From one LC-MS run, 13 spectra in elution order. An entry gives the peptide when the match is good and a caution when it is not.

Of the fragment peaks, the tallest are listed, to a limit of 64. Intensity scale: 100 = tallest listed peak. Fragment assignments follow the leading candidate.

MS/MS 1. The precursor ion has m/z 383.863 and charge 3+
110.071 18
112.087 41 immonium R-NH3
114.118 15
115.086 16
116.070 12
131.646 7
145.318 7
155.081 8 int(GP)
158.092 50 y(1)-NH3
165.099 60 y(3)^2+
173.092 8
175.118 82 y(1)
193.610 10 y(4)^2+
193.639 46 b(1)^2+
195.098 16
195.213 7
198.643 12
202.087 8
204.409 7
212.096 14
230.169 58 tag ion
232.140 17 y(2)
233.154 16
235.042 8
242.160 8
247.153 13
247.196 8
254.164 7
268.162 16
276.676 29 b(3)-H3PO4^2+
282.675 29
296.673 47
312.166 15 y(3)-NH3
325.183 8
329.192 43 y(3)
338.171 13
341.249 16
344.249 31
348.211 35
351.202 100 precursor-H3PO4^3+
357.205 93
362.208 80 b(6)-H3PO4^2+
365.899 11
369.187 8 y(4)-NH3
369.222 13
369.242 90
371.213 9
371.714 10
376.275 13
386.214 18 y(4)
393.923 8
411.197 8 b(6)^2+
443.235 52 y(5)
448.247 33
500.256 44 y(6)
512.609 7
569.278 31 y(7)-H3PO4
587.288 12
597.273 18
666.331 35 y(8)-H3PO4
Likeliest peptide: [TMT6plex]-RPS[Phospho]GGGPGR
Confidence: 99%
Modifications: a TMT 6/10/11-plex tag on the N-terminus and phosphorylation on S3
Bond coverage: 7 of 8

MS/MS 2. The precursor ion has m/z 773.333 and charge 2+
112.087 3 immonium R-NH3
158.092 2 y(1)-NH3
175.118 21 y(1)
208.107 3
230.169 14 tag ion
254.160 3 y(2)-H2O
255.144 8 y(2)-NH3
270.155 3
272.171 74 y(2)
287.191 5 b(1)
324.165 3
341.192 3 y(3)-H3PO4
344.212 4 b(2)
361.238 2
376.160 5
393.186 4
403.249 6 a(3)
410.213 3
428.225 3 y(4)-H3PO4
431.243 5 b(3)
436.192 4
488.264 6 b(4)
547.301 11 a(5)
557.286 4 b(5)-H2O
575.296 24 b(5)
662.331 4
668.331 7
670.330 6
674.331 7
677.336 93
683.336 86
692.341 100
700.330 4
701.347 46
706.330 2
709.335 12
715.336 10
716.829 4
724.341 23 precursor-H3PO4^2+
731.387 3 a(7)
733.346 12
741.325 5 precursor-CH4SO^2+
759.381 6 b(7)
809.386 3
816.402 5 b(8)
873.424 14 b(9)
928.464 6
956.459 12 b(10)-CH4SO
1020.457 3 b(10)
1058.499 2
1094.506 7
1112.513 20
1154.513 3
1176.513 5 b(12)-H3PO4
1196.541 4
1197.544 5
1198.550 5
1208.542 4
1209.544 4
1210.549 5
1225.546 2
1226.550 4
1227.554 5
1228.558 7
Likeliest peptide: [TMT6plex]-GGSGSPSGGM[Oxidation]SS[Phospho]PR
Confidence: 98%
Modifications: a TMT 6/10/11-plex tag on the N-terminus, oxidation on M10 and phosphorylation on S12
Bond coverage: 11 of 13

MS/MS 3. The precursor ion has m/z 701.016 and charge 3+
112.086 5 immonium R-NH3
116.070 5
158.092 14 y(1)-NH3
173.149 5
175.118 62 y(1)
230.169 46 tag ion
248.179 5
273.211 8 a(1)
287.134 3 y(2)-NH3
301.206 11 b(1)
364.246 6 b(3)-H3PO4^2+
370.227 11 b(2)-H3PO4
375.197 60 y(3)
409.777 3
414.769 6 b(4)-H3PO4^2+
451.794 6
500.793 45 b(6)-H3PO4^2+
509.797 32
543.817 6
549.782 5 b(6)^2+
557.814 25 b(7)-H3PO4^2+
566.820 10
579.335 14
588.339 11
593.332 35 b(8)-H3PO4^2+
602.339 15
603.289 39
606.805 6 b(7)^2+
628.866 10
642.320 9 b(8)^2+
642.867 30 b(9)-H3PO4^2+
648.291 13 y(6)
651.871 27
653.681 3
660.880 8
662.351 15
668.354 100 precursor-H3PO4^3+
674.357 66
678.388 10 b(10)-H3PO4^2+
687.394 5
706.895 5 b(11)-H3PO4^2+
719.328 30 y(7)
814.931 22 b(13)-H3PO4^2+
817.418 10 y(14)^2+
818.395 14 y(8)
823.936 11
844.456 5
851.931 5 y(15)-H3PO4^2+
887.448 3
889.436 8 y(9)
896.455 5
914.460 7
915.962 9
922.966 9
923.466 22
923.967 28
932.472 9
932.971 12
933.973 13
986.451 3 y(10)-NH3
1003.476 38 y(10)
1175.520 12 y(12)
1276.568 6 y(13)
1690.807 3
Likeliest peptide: [TMT6plex]-AS[Phospho]K[TMT6plex]TGDNAVAGTDAER
Confidence: 99%
Modifications: a TMT 6/10/11-plex tag on the N-terminus, phosphorylation on S2 and a TMT 6/10/11-plex tag on K3
Bond coverage: 11 of 15

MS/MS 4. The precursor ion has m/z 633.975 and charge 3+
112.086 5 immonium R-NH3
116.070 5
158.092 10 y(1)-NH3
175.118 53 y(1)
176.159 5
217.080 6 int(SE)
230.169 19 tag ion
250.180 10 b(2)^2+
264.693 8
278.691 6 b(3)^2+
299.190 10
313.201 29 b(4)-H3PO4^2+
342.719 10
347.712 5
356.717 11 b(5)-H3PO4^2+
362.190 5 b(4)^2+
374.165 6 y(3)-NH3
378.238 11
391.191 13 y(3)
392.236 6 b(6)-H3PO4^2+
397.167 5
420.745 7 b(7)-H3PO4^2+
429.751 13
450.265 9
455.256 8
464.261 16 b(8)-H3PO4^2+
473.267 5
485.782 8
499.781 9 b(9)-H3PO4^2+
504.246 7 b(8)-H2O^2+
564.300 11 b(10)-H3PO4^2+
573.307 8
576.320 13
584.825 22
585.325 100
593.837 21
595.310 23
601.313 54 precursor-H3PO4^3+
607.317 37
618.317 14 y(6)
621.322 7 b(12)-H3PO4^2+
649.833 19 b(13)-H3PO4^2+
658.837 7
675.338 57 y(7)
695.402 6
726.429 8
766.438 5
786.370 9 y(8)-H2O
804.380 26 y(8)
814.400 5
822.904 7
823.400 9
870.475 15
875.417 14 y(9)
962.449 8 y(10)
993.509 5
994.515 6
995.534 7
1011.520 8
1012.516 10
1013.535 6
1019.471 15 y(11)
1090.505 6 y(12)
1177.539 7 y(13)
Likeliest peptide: [TMT6plex]-LRGS[Phospho]SAGSAEGGGLSER
Confidence: 99%
Modifications: a TMT 6/10/11-plex tag on the N-terminus and phosphorylation on S4
Bond coverage: 12 of 16

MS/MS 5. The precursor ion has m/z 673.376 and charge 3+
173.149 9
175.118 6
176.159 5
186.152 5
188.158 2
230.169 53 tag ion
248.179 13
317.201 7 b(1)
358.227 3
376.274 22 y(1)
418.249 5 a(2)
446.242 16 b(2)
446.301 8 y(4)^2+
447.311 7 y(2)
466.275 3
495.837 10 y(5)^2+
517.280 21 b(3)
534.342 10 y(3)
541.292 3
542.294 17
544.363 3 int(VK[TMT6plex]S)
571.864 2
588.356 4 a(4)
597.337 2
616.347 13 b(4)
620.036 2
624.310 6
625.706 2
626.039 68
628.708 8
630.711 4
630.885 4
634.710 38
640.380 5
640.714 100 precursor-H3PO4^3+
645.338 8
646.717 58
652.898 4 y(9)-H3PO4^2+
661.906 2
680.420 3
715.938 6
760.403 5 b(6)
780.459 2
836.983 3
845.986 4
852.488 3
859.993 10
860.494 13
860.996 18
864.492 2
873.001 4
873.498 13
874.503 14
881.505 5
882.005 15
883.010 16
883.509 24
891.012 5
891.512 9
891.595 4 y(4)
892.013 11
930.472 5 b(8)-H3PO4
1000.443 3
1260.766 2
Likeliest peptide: [TMT6plex]-SEAVGSTS[Phospho]VK[TMT6plex]SAK[TMT6plex]
Confidence: 50%
Alternative assignments: [TMT6plex]-SEAVGST[Phospho]SVK[TMT6plex]SAK[TMT6plex] (40%); [TMT6plex]-SEAVGS[Phospho]TSVK[TMT6plex]SAK[TMT6plex] (10%)
The site of the modification is ambiguous.

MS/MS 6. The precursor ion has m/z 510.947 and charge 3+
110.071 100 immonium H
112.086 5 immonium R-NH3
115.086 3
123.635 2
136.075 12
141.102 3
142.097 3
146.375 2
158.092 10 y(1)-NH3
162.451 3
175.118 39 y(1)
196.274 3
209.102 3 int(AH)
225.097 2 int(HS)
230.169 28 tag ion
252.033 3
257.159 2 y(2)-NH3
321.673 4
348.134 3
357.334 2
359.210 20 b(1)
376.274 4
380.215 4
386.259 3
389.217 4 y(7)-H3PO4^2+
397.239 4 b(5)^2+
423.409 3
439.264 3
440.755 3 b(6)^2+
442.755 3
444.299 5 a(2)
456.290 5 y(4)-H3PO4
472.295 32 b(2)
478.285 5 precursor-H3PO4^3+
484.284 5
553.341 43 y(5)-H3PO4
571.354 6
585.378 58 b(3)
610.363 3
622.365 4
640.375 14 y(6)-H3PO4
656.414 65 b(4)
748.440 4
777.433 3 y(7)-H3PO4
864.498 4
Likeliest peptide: [TMT6plex]-ELLAHSPS[Phospho]LVR
Confidence: 80%
Alternative assignments: [TMT6plex]-ELLAHS[Phospho]PSLVR (15%)
The site of the modification is ambiguous.

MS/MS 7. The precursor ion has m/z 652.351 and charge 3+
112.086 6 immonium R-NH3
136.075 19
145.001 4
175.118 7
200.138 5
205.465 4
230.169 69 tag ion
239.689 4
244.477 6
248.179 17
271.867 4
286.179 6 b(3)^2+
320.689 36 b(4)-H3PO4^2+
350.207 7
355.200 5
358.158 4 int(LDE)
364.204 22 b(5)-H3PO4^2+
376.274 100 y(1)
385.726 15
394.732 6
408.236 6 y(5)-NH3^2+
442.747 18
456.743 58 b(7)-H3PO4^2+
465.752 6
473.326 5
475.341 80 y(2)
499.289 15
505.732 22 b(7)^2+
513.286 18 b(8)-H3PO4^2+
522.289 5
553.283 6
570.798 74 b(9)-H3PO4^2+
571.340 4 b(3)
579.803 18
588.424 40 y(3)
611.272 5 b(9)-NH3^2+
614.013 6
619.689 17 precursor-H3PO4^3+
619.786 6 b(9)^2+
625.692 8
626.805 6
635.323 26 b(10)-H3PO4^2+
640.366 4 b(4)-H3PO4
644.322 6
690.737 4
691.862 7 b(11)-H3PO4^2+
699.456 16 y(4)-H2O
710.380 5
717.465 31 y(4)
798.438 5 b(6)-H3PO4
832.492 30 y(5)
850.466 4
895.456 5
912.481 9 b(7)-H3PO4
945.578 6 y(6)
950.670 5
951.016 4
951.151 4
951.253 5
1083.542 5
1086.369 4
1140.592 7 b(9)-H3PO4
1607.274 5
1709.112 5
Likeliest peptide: [TMT6plex]-RGQS[Phospho]SANLDELVK[TMT6plex]
Confidence: 95%
Modifications: a TMT 6/10/11-plex tag on the N-terminus, phosphorylation on S4 and a TMT 6/10/11-plex tag on K13
Bond coverage: 7 of 12

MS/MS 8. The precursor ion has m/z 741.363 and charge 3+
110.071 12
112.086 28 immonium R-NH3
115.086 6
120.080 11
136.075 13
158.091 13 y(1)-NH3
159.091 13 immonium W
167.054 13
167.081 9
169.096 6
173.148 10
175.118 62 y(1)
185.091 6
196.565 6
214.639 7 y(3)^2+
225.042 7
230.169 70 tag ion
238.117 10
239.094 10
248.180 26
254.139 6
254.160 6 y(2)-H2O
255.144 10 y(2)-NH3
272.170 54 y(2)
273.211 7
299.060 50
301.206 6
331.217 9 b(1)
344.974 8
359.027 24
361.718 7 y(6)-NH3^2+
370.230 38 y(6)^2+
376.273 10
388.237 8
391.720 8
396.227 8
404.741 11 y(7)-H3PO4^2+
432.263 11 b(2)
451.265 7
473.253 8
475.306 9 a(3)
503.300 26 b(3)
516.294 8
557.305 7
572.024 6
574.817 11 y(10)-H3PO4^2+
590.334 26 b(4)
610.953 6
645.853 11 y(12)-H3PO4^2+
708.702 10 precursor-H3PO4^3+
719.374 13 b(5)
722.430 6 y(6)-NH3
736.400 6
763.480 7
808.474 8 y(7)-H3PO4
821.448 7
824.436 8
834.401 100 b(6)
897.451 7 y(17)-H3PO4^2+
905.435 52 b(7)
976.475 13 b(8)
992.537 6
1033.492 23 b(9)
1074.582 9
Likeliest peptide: [TMT6plex]-TTASEDAAGPWS[Phospho]PTLRPR
Confidence: 99%
Modifications: a TMT 6/10/11-plex tag on the N-terminus and phosphorylation on S12
Bond coverage: 13 of 17

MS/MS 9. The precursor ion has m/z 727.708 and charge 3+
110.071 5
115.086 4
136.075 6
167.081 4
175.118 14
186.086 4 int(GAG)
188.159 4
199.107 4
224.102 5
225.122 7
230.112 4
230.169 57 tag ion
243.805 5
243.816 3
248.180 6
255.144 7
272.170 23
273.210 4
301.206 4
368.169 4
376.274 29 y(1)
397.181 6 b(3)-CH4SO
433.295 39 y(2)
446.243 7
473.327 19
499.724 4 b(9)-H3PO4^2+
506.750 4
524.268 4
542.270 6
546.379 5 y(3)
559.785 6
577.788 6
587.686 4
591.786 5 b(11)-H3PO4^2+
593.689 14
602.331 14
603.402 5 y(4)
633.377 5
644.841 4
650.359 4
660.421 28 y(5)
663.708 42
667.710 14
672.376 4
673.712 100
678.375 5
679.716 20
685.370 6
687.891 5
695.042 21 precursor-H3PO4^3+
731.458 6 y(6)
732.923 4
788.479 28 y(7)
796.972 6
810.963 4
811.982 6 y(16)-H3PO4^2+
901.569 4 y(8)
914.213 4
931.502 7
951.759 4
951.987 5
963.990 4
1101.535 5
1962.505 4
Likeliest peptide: [Acetyl]-M[Oxidation]DRPSS[Phospho]RGALALGAGGLGK[TMT6plex]
Confidence: 50%
Alternative assignments: [Acetyl]-M[Oxidation]DRPS[Phospho]SRGALALGAGGLGK[TMT6plex] (50%)
The site of the modification is ambiguous.

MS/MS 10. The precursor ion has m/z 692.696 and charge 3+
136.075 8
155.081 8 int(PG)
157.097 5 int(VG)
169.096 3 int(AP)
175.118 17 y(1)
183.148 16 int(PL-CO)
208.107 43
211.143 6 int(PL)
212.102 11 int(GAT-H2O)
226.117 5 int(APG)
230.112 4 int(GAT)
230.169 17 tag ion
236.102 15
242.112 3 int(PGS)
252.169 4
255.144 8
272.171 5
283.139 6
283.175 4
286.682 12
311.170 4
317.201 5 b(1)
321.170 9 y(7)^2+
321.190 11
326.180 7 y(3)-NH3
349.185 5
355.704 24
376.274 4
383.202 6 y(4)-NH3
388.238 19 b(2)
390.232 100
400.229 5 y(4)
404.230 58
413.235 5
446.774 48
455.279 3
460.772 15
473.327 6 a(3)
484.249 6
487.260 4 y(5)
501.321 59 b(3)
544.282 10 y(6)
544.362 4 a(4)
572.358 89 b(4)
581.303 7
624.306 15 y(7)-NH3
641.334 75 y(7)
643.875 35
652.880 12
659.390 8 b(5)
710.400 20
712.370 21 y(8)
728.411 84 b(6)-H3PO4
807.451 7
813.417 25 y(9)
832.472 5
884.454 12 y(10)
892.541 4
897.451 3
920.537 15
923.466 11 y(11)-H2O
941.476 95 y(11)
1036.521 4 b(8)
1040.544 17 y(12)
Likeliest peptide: [TMT6plex]-SALASS[Phospho]PLVGATAPGSGPAR
Confidence: 95%
Modifications: a TMT 6/10/11-plex tag on the N-terminus and phosphorylation on S6
Bond coverage: 15 of 19

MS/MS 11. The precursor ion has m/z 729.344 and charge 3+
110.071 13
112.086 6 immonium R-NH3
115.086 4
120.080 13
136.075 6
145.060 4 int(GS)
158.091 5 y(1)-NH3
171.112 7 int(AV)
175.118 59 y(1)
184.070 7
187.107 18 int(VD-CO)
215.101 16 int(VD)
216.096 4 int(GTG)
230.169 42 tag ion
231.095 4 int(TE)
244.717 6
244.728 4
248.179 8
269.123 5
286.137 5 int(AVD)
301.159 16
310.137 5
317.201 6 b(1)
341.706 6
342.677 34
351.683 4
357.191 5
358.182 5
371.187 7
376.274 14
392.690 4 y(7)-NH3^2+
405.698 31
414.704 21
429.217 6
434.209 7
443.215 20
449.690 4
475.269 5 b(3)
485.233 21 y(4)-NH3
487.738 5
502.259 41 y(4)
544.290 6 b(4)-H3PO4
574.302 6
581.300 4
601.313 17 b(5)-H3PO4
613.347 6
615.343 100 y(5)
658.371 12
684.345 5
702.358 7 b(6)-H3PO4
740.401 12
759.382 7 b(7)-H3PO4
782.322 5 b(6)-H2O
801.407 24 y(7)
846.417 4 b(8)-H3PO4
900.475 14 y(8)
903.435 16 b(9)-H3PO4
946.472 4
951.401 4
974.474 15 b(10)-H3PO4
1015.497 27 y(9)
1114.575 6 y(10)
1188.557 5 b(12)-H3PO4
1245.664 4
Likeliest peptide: [TMT6plex]-STGS[Phospho]GTGSGAVDVADLPTER
Confidence: 95%
Modifications: a TMT 6/10/11-plex tag on the N-terminus and phosphorylation on S4
Bond coverage: 9 of 19

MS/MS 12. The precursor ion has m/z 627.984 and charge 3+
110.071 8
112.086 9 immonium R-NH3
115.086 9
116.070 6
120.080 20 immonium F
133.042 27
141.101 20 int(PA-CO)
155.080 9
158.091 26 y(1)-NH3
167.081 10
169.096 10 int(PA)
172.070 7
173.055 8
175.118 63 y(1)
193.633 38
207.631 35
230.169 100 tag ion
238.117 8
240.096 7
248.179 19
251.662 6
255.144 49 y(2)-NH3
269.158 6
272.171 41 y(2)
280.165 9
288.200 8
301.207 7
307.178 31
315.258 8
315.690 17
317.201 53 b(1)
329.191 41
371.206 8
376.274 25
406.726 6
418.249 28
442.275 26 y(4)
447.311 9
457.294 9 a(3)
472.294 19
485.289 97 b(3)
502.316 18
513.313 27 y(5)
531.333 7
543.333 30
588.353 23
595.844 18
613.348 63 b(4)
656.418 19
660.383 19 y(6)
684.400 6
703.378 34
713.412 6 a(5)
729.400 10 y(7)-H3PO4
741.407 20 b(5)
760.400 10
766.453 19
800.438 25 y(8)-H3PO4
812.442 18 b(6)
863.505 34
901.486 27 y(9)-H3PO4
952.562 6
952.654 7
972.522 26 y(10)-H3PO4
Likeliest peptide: [TMT6plex]-SPAQQAATAS[Phospho]FAGLPR
Confidence: 95%
Modifications: a TMT 6/10/11-plex tag on the N-terminus and phosphorylation on S10
Bond coverage: 10 of 15

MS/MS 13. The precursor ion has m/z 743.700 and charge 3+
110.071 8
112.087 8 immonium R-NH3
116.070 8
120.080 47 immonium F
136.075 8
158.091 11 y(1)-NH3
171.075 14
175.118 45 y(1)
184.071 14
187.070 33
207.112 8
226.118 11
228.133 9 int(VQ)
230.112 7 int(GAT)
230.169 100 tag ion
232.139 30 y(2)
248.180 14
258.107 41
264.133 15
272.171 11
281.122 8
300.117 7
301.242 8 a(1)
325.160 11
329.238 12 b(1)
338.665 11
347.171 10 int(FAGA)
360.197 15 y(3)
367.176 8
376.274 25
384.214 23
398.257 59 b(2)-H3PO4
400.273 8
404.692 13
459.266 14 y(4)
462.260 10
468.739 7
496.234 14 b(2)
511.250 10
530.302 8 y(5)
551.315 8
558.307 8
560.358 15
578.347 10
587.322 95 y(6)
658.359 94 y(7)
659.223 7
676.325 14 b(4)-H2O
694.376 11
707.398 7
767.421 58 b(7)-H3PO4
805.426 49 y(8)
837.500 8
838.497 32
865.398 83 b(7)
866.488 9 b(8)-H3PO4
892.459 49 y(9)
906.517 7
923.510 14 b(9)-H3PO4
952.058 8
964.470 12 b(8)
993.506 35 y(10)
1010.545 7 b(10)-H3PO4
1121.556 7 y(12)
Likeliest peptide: [TMT6plex]-VS[Phospho]PTGGGVGSGATSFAGAVQGR
Confidence: 99%
Modifications: a TMT 6/10/11-plex tag on the N-terminus and phosphorylation on S2
Bond coverage: 15 of 21

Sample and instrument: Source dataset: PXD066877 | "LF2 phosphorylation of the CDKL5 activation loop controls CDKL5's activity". Origin (species): Chlamydomonas reinhardtii. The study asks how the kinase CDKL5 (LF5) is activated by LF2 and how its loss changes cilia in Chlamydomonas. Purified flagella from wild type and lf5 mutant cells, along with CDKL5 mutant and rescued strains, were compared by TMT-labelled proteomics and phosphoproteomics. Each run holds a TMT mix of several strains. Conditions of this sample: method: TMT 6-plex, Q Exactive Plus. Peptides were generated by digestion with trypsin. The experiment used HCD for fragmentation.